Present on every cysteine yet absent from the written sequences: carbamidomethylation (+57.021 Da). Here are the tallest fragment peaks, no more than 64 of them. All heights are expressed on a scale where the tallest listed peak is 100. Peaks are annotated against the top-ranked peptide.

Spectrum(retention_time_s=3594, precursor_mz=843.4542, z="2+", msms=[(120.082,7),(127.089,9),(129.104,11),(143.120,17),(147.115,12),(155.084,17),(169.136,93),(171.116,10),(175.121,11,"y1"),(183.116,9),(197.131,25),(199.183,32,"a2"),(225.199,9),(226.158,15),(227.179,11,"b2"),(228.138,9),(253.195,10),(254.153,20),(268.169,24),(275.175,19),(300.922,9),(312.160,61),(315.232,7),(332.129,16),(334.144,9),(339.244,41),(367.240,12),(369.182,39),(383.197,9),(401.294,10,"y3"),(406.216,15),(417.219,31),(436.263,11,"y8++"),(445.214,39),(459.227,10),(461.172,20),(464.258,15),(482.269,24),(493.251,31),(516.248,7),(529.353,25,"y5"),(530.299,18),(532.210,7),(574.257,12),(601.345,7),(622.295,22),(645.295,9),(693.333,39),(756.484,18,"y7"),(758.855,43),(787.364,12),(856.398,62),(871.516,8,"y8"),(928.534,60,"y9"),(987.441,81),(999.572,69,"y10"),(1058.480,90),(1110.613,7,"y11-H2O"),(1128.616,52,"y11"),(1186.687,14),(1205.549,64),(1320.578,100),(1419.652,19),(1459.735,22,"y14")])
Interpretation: LLD(-18.01)YAEAGDNIGALLR - 85%
Chemical formula: C75H120N20O24; Calculated mass: 1684.8784 Da; Error: +9.1 ppm; Bonds covered: 9 of 15; Protein: Elongation factor Tu (tuf, A0A1D2KGU1); Residues: 265-280; Protein's organism: Brochothrix thermosphacta; Measured neutral mass: 1684.894 Da

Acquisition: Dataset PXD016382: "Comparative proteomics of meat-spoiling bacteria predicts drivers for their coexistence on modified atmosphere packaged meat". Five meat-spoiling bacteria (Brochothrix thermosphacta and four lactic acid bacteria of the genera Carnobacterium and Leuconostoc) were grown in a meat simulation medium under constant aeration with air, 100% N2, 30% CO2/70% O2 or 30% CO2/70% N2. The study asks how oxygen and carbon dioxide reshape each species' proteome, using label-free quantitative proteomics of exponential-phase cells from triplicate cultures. The sample: material: bacterial cells; medium: meat simulation medium; time: exponential growth phase. Cleavage enzyme: trypsin. Instrument = Q Exactive HF-X; fragmentation = HCD.